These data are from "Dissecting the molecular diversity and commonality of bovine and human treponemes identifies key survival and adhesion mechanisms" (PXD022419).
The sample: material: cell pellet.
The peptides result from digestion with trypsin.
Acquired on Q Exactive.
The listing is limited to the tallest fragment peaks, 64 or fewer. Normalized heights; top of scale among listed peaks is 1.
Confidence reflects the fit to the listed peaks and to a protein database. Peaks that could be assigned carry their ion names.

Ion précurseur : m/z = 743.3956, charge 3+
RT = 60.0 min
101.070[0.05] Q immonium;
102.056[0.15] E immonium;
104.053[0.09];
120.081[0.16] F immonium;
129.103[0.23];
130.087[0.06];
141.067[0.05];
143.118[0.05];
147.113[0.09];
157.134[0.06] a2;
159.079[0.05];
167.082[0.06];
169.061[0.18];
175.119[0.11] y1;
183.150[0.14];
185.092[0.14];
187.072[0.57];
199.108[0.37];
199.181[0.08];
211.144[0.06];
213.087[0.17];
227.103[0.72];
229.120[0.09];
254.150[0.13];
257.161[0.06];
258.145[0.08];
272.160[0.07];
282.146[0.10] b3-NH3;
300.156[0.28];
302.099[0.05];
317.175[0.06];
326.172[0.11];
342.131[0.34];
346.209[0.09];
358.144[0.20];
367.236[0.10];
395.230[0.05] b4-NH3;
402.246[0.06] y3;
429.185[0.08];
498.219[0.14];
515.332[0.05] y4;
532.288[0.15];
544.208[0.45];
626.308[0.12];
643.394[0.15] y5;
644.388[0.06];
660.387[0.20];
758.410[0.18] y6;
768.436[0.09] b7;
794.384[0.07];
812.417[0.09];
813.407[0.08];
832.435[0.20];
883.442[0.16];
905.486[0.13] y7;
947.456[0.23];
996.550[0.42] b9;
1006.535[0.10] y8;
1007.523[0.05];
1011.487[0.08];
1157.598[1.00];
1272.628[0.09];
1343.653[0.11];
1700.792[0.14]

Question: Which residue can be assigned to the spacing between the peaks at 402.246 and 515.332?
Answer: They sit 113.086 apart, and that matches leucine or isoleucine (L/I) (residue mass 113.084).

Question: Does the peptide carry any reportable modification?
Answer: Negative.

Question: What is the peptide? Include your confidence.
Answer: IANLRAEIDPETFDQLNIR - firm

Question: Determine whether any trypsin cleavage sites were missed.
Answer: Missed cleavage count: 1; located after R5.

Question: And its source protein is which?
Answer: Cytoplasmic filament protein A (HMPREF9195_01618, A0AA87TEN0, Treponema medium), residues 303 to 321.